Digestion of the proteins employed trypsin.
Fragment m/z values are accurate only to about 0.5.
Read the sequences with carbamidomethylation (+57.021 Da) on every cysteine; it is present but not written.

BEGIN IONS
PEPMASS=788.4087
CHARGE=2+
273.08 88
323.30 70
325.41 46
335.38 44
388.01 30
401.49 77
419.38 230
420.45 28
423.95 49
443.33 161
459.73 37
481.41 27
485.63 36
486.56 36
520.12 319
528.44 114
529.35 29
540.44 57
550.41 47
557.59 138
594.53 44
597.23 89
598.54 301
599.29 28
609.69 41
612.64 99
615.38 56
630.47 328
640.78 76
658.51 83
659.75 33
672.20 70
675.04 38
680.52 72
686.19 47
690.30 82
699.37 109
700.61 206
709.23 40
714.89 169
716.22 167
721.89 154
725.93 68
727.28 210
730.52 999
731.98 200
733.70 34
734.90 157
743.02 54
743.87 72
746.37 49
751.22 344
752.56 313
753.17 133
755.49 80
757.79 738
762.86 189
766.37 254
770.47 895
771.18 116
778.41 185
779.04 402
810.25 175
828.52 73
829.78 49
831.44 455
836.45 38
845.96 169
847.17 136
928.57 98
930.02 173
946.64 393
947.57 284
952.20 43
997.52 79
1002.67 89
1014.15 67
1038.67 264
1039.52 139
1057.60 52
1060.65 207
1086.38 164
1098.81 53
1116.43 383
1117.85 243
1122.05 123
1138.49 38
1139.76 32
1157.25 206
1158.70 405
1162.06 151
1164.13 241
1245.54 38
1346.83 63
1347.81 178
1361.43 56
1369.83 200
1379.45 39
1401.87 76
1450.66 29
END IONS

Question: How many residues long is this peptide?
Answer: 15 residues in total.

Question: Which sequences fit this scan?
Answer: AGTTEGIDTPLTPFR [99%]

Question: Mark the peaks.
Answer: 419.38 = y3, 420.45 = y3 13C, 520.12 = y4, 615.38 = y5-H2O, 630.47 = b7, 727.28 = b8-H2O, 730.52 = y6, 753.17 = y14 2+, 779.04 = precursor-H2O 2+, 828.52 = b9-H2O, 831.44 = y7, 928.57 = y8-H2O, 946.64 = y8, 947.57 = y8 13C, 1038.67 = b11-H2O, 1039.52 = b11-H2O 13C, 1116.43 = y10, 1245.54 = y11, 1346.83 = y12, 1401.87 = b14

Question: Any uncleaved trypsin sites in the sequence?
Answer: None present.